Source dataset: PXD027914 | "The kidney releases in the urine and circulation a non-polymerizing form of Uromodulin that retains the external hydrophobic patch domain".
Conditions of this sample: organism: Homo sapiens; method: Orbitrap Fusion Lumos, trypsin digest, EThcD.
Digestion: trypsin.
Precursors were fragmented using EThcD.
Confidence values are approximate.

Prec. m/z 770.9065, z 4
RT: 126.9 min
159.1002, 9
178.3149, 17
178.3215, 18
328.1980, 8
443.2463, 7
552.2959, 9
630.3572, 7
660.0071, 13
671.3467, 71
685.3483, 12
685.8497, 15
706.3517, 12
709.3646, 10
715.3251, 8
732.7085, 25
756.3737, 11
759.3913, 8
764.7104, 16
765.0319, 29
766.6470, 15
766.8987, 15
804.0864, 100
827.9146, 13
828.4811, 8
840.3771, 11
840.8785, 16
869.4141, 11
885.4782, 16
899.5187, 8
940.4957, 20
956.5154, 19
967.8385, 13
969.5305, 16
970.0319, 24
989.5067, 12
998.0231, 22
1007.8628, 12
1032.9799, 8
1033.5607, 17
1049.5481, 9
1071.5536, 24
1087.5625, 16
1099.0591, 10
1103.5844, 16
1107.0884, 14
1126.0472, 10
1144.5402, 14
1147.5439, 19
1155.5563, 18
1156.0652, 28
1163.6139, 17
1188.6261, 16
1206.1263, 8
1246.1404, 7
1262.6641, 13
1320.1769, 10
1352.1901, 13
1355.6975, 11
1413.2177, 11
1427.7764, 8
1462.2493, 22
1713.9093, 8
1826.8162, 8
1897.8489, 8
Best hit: YKANPDYFAGKPAVDNLIFAITPDANVR [45%] / YKANPDYFAGKPAVDNLLFAITPDANVR [45%]
The sequence fits with Ile and with Leu.
Precursor neutral mass: 3079.597 Da
Assigned peaks for the first candidate:
671.3467 y6
885.4782 y8
956.5154 y9
1103.5844 y10
552.2959 y10^2
159.1002 z1
443.2463 z4
756.3737 z7
940.4957 z9
1087.5625 z10
1427.7764 z13
969.5305 z18^2
1033.5607 z20^2
1188.6261 z22^2
1246.1404 z23^2
967.8385 z27^3
989.5067 b18^2
660.0071 b18^3
732.7085 b20^3
804.0864 b22^3
706.3517 c6
869.4141 c7
1144.5402 c10
685.3483 c12^2
827.9146 c15^2
998.0231 c18^2
1071.5536 c19^2
1163.6139 c21^2
1262.6641 c23^2
1320.1769 c24^2
1355.6975 c25^2
1462.2493 c27^2
1713.9093 z16+H
766.6470 precursor-NH3^4
685.8497 c12^2 13C
766.8987 precursor-NH3^4 13C
970.0319 z18^2 13C